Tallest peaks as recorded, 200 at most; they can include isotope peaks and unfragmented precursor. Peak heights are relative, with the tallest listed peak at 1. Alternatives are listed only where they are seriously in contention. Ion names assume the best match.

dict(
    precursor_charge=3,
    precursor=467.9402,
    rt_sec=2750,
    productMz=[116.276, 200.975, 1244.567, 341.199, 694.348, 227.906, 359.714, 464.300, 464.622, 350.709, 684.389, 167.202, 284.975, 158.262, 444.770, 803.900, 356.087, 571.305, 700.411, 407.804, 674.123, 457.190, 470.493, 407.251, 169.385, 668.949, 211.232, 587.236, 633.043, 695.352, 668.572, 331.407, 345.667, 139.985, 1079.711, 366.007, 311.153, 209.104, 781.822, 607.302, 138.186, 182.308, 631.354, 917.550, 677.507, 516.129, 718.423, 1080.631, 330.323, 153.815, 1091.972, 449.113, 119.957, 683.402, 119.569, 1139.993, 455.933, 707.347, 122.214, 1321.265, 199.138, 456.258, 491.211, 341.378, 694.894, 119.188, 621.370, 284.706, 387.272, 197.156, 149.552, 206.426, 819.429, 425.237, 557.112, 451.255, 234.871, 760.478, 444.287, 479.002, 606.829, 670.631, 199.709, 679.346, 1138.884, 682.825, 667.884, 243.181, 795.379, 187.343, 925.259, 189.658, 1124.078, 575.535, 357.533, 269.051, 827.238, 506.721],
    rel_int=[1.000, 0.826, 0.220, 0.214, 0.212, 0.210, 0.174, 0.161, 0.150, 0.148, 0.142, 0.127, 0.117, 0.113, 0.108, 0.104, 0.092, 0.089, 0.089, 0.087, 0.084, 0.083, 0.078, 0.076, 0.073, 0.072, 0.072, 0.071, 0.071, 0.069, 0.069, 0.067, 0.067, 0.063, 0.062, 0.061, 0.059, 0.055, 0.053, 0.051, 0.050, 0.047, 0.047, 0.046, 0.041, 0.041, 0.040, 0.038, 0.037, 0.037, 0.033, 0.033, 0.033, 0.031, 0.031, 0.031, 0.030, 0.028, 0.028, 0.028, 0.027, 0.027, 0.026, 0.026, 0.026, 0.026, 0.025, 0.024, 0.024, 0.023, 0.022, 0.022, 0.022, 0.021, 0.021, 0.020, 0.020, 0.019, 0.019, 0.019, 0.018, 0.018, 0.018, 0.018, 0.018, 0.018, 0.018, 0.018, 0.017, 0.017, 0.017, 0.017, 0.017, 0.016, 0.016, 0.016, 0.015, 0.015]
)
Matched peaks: -
Peptide candidates: not identified
Precursor neutral mass: 1400.799 Da

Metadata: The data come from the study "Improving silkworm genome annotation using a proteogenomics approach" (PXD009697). The sample was prepared from Bombyx mori. The digest was prepared with trypsin. Measurements were performed with LTQ Orbitrap as the instrument.